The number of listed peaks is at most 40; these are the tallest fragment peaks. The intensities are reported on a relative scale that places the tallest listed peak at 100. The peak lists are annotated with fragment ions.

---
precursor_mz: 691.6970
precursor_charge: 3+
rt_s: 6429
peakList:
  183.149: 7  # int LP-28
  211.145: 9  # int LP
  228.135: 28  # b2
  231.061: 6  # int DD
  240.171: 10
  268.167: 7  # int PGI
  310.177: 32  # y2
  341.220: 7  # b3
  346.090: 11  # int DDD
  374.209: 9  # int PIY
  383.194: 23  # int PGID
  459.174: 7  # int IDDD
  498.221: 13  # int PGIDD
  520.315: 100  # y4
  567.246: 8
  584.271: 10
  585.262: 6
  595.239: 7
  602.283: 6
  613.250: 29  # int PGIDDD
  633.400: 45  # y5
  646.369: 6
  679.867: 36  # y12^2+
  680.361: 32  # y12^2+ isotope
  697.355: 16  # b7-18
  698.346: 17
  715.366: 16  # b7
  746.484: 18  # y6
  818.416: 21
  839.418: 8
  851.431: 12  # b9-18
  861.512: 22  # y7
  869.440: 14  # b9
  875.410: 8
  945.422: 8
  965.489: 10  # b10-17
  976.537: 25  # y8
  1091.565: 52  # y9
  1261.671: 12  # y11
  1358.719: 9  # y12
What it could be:
1. INLSEGTPGIDDDILPIYK, probability 99%
PTMs: none
Calculated monoisotopic mass: 2072.0678 Da
Error: +0.7 ppm
Explained intensity: 84%
Cleavages seen: 12 of 18
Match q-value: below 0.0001
Protein: Prolactin-7A1 (Prl7a1, O54830)
Order not shown by the fragments: I1-N2, S4-T7, P16-I17, Y18-K19

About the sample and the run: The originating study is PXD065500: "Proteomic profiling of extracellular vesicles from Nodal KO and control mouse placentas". Sample from Mus musculus. Experimental condition: material: placental extracellular vesicles; time: embryonic day 10.5; extract: size exclusion chromatography EVs, gel band. Enzyme used for proteolysis: trypsin. The measurements were made on Orbitrap Fusion.